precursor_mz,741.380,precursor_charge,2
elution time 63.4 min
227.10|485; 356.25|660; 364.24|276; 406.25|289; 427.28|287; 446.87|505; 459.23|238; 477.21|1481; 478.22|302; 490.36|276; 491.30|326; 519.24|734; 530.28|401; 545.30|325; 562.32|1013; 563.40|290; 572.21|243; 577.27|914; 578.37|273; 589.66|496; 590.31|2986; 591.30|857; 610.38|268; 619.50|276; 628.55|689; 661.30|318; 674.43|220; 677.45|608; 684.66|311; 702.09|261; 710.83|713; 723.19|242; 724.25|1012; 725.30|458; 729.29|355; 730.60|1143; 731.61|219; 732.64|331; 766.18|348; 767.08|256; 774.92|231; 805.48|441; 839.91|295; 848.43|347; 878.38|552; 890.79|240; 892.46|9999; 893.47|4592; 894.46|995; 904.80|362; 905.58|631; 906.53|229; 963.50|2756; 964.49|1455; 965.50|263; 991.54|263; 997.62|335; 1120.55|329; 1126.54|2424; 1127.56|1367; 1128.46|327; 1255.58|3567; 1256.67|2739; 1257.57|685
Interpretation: IIEYAPAFSLDDK
P(correct): 99%
Explained intensity: 71% | Bonds covered: 7 of 12 | Measured neutral mass: 1480.745 Da | Stretches of unproven order: P6-A7, L10-K13
Explained peaks:
227.10	b2
356.25	b3
446.87	y8 2+
490.36	y4
491.30	a4
519.24	b4
562.32	a5
572.21	b5-H2O
577.27	y5
578.37	y5 13C
590.31	b5
591.30	b5 13C
724.25	y6
725.30	y6 13C
892.46	y8
893.47	y8 13C
905.58	b8
906.53	b8 13C
963.50	y9
964.49	y9 13C
1126.54	y10
1127.56	y10 13C
1255.58	y11
1256.67	y11 13C

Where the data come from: Species sampled: Clostridioides difficile 050-P50-2011. Recorded for this sample: material: cells (cytoplasmic proteome); genotype: wild type; treatment: low iron; dose: 0.2 µM iron; time: exponential growth phase; medium: Clostridium difficile minimal medium (CDMM). Proteolysis: trypsin. Fragment spectra were generated by CID and measured on LTQ Orbitrap Elite. Fragment masses are of low resolution, good to about 0.5 m/z.